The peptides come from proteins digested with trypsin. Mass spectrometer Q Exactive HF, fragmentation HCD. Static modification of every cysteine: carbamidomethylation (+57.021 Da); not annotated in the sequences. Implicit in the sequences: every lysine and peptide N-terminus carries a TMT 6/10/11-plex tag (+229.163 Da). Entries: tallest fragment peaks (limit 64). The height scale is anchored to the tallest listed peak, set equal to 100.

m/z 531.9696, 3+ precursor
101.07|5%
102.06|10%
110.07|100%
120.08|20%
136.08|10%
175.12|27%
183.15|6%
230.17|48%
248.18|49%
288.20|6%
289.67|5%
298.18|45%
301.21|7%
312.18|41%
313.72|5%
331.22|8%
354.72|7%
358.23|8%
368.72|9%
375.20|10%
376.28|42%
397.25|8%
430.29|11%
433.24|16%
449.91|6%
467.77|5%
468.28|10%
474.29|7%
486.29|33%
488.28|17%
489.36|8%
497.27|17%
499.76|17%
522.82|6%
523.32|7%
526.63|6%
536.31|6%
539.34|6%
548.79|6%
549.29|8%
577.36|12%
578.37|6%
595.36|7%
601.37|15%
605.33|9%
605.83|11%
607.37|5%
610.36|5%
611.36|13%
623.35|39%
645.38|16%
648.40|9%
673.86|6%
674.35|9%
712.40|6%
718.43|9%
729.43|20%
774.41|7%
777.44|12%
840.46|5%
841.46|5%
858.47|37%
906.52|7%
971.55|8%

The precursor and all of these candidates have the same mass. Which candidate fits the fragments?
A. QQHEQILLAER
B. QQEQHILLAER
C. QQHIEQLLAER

C.

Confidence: confident, 99%
Peak labels:
- 175.12: y1
- 375.20: y3
- 488.28: y4
- 601.37: y5
- 729.43: y6
- 858.47: y7
- 971.55: y8
- 358.23: b1
- 486.29: b2
- 623.35: b3
- 312.18: b3++
- 368.72: b4++
- 433.24: b5++
- 497.27: b6++
- 610.36: b8++
- 712.40: y6-NH3
- 840.46: y7-H2O
- 468.28: b2-H2O
- 605.33: b3-H2O
- 595.36: a3
- 101.07: imm(Q)
- 102.06: imm(E)
- 110.07: imm(H)
- 230.17: whole tag